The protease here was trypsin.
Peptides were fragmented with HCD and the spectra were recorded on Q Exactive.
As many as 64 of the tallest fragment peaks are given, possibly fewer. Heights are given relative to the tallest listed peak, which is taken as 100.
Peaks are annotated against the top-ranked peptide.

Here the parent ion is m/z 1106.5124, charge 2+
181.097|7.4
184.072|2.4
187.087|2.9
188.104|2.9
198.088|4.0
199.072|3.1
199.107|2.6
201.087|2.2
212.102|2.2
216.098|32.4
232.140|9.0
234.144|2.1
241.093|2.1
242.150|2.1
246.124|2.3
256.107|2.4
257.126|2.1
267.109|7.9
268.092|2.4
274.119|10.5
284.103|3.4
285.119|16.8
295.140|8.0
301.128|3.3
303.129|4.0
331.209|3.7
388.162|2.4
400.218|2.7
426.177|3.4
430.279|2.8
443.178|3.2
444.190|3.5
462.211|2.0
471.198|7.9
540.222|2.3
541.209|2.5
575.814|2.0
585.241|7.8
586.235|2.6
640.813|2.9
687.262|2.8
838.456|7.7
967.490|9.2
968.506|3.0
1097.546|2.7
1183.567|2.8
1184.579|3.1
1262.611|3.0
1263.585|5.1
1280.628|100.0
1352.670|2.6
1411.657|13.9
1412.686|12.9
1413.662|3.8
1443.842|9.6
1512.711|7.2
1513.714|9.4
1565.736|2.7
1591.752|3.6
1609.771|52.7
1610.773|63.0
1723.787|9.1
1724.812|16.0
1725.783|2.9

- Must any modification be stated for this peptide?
  Negative.

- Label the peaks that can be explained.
  181.097 internal-PT-H2O | 188.104 a2 | 198.088 b2-H2O | 199.072 b2-NH3 | 199.107 internal-PT | 212.102 internal-NP | 216.098 b2 | 232.140 y2 | 246.124 internal-SW-CO | 256.107 internal-SW-H2O | 274.119 internal-SW | 285.119 b3-H2O | 301.128 internal-WN | 303.129 b3 | 331.209 y3 | 388.162 internal-SWN | 430.279 y4 | 443.178 internal-PSEE | 444.190 internal-NPTM | 471.198 b4-H2O | 585.241 b5-H2O | 586.235 b5-NH3 | 640.813 y11++ | 838.456 y7 | 967.490 y8 | 1183.567 y10 | 1184.579 y10 iso1 | 1262.611 y11-H2O | 1263.585 y11-NH3 | 1280.628 y11 | 1411.657 y12 | 1512.711 y13 | 1513.714 y13 iso1 | 1591.752 y14-H2O | 1609.771 y14 | 1610.773 y14 iso1 | 1723.787 y15

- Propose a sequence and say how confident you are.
  NTSWNPTMPSEEFNFVVGR
Confidence: very high, 99%
Also possible: n/a

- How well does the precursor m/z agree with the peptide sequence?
  The theoretical m/z is 1106.5100, which gives an error of +2.1 ppm.

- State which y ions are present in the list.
  y2, y3, y4, y7, y8, y10, y11, y12, y13, y14 and y15.